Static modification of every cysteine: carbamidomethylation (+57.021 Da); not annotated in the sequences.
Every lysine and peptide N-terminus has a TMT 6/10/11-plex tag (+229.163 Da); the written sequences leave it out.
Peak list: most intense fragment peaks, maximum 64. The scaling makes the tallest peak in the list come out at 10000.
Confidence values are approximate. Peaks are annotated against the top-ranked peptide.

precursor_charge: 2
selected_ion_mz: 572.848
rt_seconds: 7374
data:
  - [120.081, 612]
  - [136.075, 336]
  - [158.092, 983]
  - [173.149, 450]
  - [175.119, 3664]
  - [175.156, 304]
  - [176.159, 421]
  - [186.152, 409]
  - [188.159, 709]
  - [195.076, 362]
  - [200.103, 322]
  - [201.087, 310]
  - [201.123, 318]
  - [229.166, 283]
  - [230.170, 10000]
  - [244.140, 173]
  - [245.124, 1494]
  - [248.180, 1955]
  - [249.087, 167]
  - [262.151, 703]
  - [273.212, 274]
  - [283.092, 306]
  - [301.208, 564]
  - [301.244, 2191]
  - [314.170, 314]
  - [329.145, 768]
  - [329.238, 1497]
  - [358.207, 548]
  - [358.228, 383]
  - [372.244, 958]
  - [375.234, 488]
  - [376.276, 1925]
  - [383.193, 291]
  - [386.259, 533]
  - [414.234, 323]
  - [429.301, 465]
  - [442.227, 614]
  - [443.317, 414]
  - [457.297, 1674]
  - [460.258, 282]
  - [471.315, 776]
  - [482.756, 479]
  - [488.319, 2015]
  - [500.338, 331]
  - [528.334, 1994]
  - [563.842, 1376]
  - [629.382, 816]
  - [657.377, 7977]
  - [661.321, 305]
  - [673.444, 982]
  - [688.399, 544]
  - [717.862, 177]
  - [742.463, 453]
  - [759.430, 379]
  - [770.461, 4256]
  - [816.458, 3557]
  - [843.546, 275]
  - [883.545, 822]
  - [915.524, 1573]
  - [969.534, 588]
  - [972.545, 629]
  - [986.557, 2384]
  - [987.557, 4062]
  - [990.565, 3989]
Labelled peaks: 175.119 y1, 262.151 y2, 375.234 y3, 488.319 y4, 688.399 y6, 759.430 y7, 816.458 y8, 329.238 b1, 386.259 b2, 457.297 b3, 528.334 b4, 657.377 b5, 770.461 b6, 883.545 b7, 158.092 y1-NH3, 244.140 y2-H2O, 245.124 y2-NH3, 358.207 y3-NH3, 301.244 a1, 429.301 a3, 500.338 a4, 629.382 a5, 742.463 a6, 563.842 precursor-H2O++, 200.103 internal GAA, 201.087 internal AE, 201.123 internal IS, 314.170 internal AEI, 329.145 internal GAAE, 230.170 intact tag
Best hit: VGAAEIISR [confident, 99%]
Mods: only the fixed ones
Chemical formula: C47[13C]4H90N13[15N]O15
Cleavages seen: 8 of 8
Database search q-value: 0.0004
Protein match: Splicing factor 3B subunit 1 (SF3B1, O75533)
Residues: 844-852
Stretches of unproven order: none

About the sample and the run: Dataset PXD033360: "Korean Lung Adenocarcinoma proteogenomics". This sample is of Homo sapiens origin. Conditions of this sample: material: lung tissue; clinical group: never-smoker lung adenocarcinoma without EGFR or ALK alteration; extract: tryptic peptides, high-pH reversed-phase fraction, global proteome; fraction: 18. Protease: trypsin. Acquisition details: instrument Q Exactive, fragmentation HCD.